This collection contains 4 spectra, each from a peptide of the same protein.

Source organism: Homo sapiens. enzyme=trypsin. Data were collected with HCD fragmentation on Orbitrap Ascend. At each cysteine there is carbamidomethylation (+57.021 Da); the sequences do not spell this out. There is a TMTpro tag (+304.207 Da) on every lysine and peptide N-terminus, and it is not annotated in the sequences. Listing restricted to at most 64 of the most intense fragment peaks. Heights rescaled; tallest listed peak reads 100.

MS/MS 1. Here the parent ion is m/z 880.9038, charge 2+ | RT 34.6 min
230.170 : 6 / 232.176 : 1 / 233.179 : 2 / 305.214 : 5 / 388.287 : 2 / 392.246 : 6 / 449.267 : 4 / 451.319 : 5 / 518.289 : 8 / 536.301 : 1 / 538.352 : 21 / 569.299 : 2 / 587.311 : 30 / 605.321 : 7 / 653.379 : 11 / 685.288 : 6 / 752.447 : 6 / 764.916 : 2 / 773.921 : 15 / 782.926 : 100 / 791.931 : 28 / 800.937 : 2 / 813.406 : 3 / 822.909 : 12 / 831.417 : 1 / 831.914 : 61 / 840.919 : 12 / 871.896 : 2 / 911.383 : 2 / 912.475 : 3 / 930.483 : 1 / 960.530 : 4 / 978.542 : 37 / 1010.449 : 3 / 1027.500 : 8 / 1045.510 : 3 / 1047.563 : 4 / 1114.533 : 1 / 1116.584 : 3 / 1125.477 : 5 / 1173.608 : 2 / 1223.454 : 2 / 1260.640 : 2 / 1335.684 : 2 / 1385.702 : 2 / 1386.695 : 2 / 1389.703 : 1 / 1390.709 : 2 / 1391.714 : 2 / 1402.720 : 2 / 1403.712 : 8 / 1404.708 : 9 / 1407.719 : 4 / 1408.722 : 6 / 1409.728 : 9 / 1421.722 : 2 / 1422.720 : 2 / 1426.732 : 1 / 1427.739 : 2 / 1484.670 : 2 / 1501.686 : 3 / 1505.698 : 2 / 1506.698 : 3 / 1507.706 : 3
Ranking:
  SGS(+79.97)S(+79.97)PEVDSK - 90%
  S(+79.97)GSS(+79.97)PEVDSK - 5%
Assigned peaks for the first candidate: 831.914 [precursor-H3PO4(2+)] | 978.542 [y6] | 538.352 [y2] | 653.379 [y3] | 518.289 [b3-H3PO4] | 392.246 [b1] | 752.447 [y4] | 685.288 [y9(2+)] | 1125.477 [b8-H3PO4] | 451.319 [y1] | 305.214 [tag ion] | 1047.563 [y7-H3PO4] | 449.267 [b2] | 960.530 [y6-H2O] | 1010.449 [b7-H3PO4] | 911.383 [b6-H3PO4] | 871.896 [precursor-H2O(2+)] | 1223.454 [b8]

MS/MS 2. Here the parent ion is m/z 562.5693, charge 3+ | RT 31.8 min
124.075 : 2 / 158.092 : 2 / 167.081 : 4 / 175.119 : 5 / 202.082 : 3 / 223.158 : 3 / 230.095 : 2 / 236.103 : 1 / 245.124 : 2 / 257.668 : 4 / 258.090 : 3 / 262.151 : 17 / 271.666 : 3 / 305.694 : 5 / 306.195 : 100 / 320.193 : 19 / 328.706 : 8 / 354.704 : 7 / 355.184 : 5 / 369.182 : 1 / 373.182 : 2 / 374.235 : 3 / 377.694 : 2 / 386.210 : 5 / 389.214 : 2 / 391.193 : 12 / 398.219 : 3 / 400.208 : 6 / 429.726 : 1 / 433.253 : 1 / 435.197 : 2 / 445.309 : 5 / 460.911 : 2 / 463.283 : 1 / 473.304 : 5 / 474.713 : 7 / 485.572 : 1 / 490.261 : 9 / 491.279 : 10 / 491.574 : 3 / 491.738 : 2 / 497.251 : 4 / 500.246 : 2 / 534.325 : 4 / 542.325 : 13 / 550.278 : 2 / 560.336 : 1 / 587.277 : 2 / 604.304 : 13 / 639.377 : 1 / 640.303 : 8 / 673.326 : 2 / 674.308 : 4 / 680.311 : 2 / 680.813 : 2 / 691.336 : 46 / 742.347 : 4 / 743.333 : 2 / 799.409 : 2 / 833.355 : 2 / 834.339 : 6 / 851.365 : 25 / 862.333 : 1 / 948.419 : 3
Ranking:
  S(+79.97)VS(+79.97)PCSNVESR - 99%
Assigned peaks: 691.336 [y6] | 851.365 [y7] | 262.151 [y2] | 604.304 [y5] | 391.193 [y3] | 490.261 [y4] | 640.303 [b3-H3PO4] | 474.713 [y8(2+)] | 834.339 [y7-NH3] | 175.119 [y1] | 473.304 [b2-H3PO4] | 674.308 [y6-NH3] | 948.419 [y8] | 587.277 [y5-NH3] | 158.092 [y1-NH3] | 245.124 [y2-NH3] | 673.326 [y6-H2O] | 833.355 [y7-H2O] | 373.182 [y3-H2O]

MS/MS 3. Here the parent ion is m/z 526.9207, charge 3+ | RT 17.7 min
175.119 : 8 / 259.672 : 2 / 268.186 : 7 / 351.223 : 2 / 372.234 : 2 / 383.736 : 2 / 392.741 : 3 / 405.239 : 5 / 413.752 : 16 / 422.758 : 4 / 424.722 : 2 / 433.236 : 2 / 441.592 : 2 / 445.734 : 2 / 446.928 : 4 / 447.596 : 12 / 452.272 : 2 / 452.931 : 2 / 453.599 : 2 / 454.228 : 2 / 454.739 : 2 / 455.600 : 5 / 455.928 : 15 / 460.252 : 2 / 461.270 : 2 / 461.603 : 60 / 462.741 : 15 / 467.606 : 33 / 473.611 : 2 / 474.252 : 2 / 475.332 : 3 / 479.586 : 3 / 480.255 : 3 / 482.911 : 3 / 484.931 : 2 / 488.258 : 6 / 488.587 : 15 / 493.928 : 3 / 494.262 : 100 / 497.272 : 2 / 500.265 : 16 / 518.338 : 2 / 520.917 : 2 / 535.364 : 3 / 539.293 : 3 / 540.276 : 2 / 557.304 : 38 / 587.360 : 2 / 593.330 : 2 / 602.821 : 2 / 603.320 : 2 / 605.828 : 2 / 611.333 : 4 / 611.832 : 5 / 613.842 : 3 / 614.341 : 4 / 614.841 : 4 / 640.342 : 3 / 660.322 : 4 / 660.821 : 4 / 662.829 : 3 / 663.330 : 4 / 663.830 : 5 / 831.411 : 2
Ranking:
  GRS(+79.97)RT(+79.97)PPTSR - 99%
Assigned peaks: 494.262 [precursor-H3PO4(3+)] | 557.304 [y5] | 462.741 [b5-H3PO4(2+)] | 175.119 [y1] | 539.293 [y5-H2O] | 640.342 [y6-H3PO4] | 518.338 [b2] | 540.276 [y5-NH3] | 259.672 [b2(2+)] | 520.917 [precursor-H2O(3+)] | 372.234 [b4-H3PO4(2+)] | 460.252 [y4] | 587.360 [b3-H3PO4]

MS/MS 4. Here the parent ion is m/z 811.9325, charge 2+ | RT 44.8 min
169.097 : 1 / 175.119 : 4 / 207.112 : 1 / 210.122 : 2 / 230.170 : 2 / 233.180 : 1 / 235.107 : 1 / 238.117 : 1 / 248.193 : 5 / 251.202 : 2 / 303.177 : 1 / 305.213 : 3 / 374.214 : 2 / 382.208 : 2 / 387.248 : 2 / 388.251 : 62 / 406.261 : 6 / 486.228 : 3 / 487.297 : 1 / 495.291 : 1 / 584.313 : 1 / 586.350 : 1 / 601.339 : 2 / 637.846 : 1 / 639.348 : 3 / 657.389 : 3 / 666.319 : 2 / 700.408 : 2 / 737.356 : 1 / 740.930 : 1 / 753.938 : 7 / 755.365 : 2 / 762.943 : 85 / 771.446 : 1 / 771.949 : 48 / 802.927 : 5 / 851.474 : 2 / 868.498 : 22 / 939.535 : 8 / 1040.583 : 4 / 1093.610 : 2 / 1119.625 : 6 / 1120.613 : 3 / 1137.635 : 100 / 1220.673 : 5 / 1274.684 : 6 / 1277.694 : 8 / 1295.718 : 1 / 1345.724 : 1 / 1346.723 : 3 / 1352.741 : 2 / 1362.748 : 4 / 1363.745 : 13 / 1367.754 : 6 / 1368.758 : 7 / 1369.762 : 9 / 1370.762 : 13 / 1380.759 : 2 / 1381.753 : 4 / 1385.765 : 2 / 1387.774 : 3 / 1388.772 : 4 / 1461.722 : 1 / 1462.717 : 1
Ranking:
  T(+79.97)PTAPAVNLAGAR - 99%
Assigned peaks: 1137.635 [y12] | 762.943 [precursor-H3PO4(2+)] | 868.498 [y9] | 939.535 [y10] | 1119.625 [y12-H2O] | 802.927 [precursor-H2O(2+)] | 175.119 [y1] | 1040.583 [y11] | 657.389 [b4-H3PO4] | 486.228 [b1] | 305.213 [tag ion] | 1120.613 [y12-NH3] | 382.208 [int. PAVN] | 755.365 [b4] | 666.319 [b3-H2O] | 374.214 [y4] | 601.339 [y6] | 700.408 [y7] | 851.474 [y9-NH3] | 584.313 [y6-NH3] | 771.446 [y8] | 169.097 [int. AP] | 737.356 [b4-H2O] | 495.291 [int. PAVNL] | 586.350 [b3-H3PO4] | 303.177 [y3] | 487.297 [y5]

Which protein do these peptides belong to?
Serine/arginine repetitive matrix protein 2 (SRRM2, Q9UQ35).